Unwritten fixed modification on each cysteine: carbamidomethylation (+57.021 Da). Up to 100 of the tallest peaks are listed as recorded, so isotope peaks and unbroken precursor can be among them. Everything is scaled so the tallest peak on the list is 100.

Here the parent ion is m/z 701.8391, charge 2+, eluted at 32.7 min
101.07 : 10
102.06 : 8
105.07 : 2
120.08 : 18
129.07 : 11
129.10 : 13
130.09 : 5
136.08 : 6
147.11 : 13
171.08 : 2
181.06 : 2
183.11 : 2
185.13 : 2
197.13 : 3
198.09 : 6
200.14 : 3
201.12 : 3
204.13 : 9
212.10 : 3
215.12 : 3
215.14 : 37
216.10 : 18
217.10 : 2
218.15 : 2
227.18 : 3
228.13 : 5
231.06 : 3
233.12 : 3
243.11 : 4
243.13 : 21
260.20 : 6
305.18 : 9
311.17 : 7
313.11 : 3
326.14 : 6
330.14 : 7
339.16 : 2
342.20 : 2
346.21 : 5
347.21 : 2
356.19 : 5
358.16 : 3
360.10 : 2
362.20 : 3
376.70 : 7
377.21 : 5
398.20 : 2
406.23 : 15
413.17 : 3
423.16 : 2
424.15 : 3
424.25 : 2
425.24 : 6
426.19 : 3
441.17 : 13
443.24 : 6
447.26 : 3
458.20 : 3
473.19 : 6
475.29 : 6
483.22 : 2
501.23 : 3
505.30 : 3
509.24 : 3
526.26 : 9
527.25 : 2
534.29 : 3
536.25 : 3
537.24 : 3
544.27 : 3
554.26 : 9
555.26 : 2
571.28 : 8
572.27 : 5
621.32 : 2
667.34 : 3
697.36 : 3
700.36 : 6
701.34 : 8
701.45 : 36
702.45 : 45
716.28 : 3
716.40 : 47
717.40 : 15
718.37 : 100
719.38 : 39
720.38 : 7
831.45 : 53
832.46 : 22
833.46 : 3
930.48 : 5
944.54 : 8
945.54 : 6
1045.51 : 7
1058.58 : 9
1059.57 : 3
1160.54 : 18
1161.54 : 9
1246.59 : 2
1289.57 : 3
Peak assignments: 102.06 [imm E], 129.10 [y1-H2O], 130.09 [y1-NH3], 147.11 [y1], 204.13 [y2], 215.14 [a2], 243.13 [b2], 305.18 [y3], 311.17 [internal PNV], 358.16 [b3], 360.10 [internal EDD], 406.23 [y4], 426.19 [internal VDPN], 473.19 [b4], 505.30 [y5], 572.27 [b5], 716.40 [y7], 717.40 [y7 13C], 930.48 [y9], 1045.51 [y10], 1160.54 [y11], 1161.54 [y11 13C], 1289.57 [y12]
Putative peptide: LEDDVDPNVTTGK
Posterior probability: 0.99
Mods: none
Monoisotopic mass: 1401.6624 Da
Bond coverage: 11 of 12
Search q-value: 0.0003
Species: Bacillus amyloliquefaciens
Measured neutral mass: 1401.664 Da
Order not shown by the fragments: P7-N8

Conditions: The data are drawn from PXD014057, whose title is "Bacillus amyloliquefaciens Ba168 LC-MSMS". Sample source (organism): Bacillus amyloliquefaciens. Sample details: strain: Ba168 (CGMCC 6462); material: culture supernatant proteins; medium: inorganic nitrogen medium (glucose, ammonium sulfate); time: 72 h; extract: ammonium sulfate precipitate, tryptic digest. Protein digestion was performed with trypsin. The measurements were made on Q Exactive.